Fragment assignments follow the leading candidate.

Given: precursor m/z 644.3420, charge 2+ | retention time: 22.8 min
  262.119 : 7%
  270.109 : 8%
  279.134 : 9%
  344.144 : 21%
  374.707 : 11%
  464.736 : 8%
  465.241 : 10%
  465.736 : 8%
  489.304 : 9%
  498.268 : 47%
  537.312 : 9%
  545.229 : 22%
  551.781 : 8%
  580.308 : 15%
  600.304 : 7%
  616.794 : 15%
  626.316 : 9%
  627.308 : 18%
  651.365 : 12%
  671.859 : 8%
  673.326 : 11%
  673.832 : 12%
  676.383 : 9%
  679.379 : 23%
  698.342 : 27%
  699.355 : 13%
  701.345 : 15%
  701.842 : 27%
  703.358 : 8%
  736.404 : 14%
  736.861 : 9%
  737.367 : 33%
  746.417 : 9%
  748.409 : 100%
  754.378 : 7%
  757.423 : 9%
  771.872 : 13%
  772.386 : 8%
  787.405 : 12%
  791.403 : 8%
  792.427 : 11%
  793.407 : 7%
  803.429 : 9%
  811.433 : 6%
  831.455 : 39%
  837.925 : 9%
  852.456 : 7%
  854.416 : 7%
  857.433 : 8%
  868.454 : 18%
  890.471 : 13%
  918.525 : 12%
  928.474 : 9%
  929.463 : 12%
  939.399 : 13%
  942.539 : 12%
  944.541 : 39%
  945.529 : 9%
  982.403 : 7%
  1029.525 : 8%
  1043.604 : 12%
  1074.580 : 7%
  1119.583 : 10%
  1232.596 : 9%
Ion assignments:
ion	m/z
y5	489.304
y8	831.455
y9	944.541
y10	1043.604
b3	344.144
Best hit: DEVIDNLGTIAK, probability 90%
PTMs: none; Calculated mass: 1286.6718 Da; Precursor error: -1.8 ppm; Intensity explained: 13%; Bond coverage: 4 of 11; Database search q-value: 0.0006; Residues whose order the peaks leave open: D1-E2, D5-L7, G8-K12

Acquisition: Digestion: trypsin. Instrument: Orbitrap Exploris 480; fragmentation: HCD.